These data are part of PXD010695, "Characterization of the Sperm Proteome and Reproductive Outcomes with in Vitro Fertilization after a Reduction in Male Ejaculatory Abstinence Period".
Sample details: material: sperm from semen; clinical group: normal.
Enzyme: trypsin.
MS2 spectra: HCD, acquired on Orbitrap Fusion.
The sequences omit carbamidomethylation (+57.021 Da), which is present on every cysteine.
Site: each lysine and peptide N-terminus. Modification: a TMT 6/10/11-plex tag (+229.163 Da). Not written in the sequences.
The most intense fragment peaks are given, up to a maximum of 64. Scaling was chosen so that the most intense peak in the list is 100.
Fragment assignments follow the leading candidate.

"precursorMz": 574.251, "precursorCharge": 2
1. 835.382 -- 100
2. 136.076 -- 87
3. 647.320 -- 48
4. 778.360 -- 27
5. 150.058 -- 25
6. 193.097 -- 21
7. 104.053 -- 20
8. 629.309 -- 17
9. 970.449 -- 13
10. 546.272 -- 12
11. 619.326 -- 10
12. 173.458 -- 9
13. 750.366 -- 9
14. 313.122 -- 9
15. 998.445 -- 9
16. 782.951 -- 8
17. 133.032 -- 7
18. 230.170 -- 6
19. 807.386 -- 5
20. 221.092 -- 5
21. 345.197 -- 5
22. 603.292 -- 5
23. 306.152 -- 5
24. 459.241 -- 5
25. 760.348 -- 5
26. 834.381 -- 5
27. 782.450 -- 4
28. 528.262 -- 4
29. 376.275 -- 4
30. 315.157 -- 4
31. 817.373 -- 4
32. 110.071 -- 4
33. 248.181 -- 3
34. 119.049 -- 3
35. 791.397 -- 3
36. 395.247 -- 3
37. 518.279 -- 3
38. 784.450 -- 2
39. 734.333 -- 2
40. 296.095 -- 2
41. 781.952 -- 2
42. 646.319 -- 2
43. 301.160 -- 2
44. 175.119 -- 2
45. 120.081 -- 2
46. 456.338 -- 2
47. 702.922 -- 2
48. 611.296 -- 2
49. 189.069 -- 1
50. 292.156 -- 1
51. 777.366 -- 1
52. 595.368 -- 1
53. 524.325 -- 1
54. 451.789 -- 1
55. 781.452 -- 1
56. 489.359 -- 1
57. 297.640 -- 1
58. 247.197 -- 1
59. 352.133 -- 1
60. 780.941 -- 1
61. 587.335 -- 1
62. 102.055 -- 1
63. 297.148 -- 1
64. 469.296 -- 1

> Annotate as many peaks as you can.
immonium M 104.053 | immonium Y 136.076 | y1 150.058 | internal-MG 189.069 | internal-GY-CO 193.097 | internal-GY 221.092 | tag ion 230.170 | y2 313.122 | b1 345.197 | y3-H2O 352.133 | b2 459.241 | a3 518.279 | b3-H2O 528.262 | b3 546.272 | a4 619.326 | b4-H2O 629.309 | b4 647.320 | a5 750.366 | b5-H2O 760.348 | b5 778.360 | a6 807.386 | b6-H2O 817.373 | b6 835.382 | a7 970.449 | b7 998.445

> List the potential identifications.
1. DNSTMGYM	very high, 99%

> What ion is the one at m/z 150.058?
Ion y1 is the peak at m/z 150.058: the last residue (M), charge 1+.

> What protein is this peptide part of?
Heat shock protein HSP 90-alpha (HSP90AA1, P07900), residues 621 to 628; number of other genes with the same peptide: 2.